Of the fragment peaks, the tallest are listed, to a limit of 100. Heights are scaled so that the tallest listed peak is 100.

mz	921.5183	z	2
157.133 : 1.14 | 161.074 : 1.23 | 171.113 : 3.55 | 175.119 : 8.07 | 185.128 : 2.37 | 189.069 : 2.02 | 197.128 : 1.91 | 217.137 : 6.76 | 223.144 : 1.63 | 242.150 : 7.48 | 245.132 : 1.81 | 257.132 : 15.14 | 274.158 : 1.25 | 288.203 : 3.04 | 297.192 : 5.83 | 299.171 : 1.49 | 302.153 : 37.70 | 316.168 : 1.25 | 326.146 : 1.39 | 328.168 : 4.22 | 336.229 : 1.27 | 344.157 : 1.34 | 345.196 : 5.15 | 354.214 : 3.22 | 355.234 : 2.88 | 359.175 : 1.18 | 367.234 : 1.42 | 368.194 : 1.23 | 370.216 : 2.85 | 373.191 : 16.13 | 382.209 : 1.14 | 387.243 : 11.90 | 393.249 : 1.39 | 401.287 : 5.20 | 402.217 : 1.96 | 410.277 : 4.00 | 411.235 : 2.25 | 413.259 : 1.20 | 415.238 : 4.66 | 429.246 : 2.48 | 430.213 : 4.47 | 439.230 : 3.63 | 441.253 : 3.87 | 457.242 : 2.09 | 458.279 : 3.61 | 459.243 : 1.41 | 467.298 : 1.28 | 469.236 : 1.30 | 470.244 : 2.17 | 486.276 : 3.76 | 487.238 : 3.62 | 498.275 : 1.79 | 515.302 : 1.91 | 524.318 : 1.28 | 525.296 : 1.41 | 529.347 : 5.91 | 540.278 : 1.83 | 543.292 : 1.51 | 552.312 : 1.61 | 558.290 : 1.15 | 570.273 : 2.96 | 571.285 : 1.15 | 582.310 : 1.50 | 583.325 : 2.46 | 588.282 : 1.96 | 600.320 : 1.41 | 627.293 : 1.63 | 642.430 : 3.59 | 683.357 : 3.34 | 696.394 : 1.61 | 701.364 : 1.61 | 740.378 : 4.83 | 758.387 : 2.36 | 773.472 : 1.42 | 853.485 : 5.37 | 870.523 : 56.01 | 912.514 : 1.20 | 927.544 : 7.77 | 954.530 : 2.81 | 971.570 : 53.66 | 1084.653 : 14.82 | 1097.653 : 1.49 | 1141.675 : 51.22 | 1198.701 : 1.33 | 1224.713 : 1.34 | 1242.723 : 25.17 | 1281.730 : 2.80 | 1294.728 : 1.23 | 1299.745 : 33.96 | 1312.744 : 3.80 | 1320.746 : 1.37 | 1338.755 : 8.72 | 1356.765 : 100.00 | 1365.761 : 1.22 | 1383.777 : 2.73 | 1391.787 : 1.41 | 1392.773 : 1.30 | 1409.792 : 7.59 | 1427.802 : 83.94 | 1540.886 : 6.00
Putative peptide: LGMIAGGTGITPMLQLIR
How sure: confident
Other candidates: nothing close
Modifications: none
Monoisotopic mass: 1841.0267 Da
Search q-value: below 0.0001
Measured neutral mass: 1841.022 Da
Residues the ladder does not order: L1-G2
Fragment assignments: {"1356.765": "y13", "1427.802": "y14", "870.523": "y7", "971.570": "y8", "1141.675": "y10", "302.153": "b3", "1299.745": "y12", "1242.723": "y11", "373.191": "internal MLQ", "1084.653": "y9", "387.243": "a4", "1338.755": "y13-H2O", "175.119": "y1", "1409.792": "y14-H2O", "242.150": "internal LQ", "217.137": "internal MI-CO", "1540.886": "y15", "529.347": "y4", "401.287": "y3", "740.378": "b9-H2O", "415.238": "b4", "486.276": "b5", "458.279": "a5", "642.430": "y5", "171.113": "b2", "683.357": "b8-H2O", "288.203": "y2", "355.234": "internal LQL", "1281.730": "y12-H2O", "583.325": "internal PMLQL", "185.128": "internal IA", "758.387": "b9", "470.244": "internal PMLQ", "189.069": "internal GM", "515.302": "a6", "245.132": "internal MI", "701.364": "b8", "543.292": "b6", "582.310": "b7-H2O", "299.171": "internal IAGG", "773.472": "y6", "600.320": "b7", "1224.713": "y11-H2O", "274.158": "a3", "316.168": "internal MIA", "161.074": "internal GM-CO", "912.514": "precursor-H2O^2+", "157.133": "internal IA-CO"}

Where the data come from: The analysed material came from Homo sapiens. Experimental condition: material: retinal pigment epithelium, organelle-enriched fraction; clinical group: no AMD (Minnesota Grading System stage 1). The peptides result from digestion with trypsin. The instrument was Orbitrap Fusion Lumos.